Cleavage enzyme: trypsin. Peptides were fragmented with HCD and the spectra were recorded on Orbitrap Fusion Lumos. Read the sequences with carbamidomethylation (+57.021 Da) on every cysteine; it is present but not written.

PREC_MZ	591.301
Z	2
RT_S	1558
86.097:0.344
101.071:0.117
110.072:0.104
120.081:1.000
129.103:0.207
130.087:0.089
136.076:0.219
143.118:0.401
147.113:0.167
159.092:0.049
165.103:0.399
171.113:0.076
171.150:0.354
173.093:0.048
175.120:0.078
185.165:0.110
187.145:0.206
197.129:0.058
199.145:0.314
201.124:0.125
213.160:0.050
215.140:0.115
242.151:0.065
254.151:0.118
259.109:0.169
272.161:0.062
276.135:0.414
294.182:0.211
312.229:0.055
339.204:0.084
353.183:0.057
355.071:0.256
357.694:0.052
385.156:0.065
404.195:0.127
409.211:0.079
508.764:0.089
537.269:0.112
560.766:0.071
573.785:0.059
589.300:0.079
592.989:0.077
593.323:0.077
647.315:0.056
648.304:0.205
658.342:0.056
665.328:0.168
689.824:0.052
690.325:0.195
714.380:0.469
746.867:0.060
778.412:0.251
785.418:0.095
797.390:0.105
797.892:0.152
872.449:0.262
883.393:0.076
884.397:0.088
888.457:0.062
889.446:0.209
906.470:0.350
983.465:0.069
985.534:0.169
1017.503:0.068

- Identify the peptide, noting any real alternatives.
  FQQLQQDFK
Assignment confidence: firm, 99%
Not ruled out: none

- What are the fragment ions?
  120.081  immonium F
276.135  b2
906.470  y7
86.097  immonium L/I
778.412  y6
294.182  y2
889.446  y7-17
129.103  y1-18
648.304  y5-17
259.109  b2-17
665.328  y5
147.113  y1
404.195  b3
101.071  immonium Q
537.269  y4
130.087  y1-17
508.764  y8-18(2+)
409.211  y3
1017.503  y8-17
242.151  internal QL
888.457  y7-18
647.315  y5-18

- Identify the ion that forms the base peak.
  Ion immonium F is the peak at m/z 120.081: the immonium ion of phenylalanine.

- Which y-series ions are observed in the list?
  y1, y2, y3, y4, y5, y6 and y7.

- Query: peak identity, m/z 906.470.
  The m/z 906.470 peak is y7, meaning the last 7 residues (QLQQDFK), charge 1+.